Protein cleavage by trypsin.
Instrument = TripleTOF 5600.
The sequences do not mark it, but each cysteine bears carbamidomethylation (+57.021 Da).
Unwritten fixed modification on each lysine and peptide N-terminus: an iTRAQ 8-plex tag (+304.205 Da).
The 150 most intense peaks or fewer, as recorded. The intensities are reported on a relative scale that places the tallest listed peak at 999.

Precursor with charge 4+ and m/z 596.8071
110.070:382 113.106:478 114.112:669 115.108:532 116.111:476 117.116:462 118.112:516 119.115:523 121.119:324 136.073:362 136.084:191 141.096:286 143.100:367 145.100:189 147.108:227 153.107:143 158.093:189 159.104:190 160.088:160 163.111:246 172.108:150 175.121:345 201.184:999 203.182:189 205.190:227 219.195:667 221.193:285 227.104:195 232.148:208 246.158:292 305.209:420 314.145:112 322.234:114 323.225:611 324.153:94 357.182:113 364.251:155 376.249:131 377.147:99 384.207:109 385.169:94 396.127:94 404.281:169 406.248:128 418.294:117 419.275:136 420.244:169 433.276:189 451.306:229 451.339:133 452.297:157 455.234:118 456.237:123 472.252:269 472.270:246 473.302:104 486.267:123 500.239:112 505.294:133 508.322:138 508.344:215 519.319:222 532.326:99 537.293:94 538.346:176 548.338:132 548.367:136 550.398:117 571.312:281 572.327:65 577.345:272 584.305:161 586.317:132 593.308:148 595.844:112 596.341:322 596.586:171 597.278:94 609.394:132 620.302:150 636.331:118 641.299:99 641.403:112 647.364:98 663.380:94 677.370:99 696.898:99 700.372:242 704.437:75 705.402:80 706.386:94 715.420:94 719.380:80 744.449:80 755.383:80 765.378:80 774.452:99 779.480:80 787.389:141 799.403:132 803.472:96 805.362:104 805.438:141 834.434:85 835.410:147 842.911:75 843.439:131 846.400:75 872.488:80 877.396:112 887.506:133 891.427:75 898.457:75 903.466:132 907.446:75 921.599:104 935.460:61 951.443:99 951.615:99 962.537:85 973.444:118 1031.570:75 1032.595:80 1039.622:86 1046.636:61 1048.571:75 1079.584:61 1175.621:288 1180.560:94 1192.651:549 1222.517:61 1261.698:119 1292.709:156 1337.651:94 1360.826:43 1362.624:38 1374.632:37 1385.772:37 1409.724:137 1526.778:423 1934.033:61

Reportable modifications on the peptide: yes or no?
No modifications to list.

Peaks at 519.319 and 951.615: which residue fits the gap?
Gap of 432.296 observed, consistent with residue mass 432.300 for lysine (K) with an iTRAQ 8-plex tag.

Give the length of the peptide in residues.
16 amino acid residues.

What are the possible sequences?
VDKSDEEDASEVPEAR
Conf.: 99%

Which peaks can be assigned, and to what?
114.112 reporter, 115.108 reporter, 119.115 reporter, 118.112 reporter, 113.106 reporter, 116.111 reporter, 117.116 reporter, 1526.778 b8, 175.121 y1, 121.119 reporter, 246.158 y2, 571.312 y5, 577.345 b5++, 472.252 y4, 700.372 y6, 519.319 b2, 158.093 y1-NH3, 404.281 b1, 787.389 y7, 799.403 b9++, 455.234 y4-NH3, 973.444 y9, 357.182 y3-H2O, 951.615 b3, 706.386 b7++, 755.383 b8-NH3++, 898.457 b11-H2O++, 907.446 b11++

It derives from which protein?
Translation initiation factor eIF2B subunit epsilon (Ahy_A06g027457, A0A445CNQ1), residues 473 to 488; it is shared, with other genes numbering 1.

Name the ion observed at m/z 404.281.
At m/z 404.281: b1, corresponding to the first residue (V), charge 1+.

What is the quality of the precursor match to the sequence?
The mass error is +1.2 ppm, as the calculated m/z is 596.8064.

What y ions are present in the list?
y1, y2, y4, y5, y6, y7 and y9.